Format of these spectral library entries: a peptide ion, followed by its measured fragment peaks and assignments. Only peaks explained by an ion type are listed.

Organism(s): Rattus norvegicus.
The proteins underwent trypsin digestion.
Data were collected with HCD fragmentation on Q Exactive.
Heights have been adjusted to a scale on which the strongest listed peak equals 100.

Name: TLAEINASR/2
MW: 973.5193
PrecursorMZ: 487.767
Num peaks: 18
157.108 6 y1-H2O
157.133 15 int LA-CO
158.092 14 y1-NH3
173.092 4 int AE-CO
175.119 100 y1
185.129 15 int LA
187.144 97 a2
197.128 4 b2-H2O
201.087 6 int AE
215.139 25 b2
333.190 2 y3
357.177 6 int EIN
447.232 10 y4
560.316 17 y5
671.348 3 y6-H2O
689.356 17 y6
742.386 3 y7-H2O
760.394 76 y7
P(correct): 99%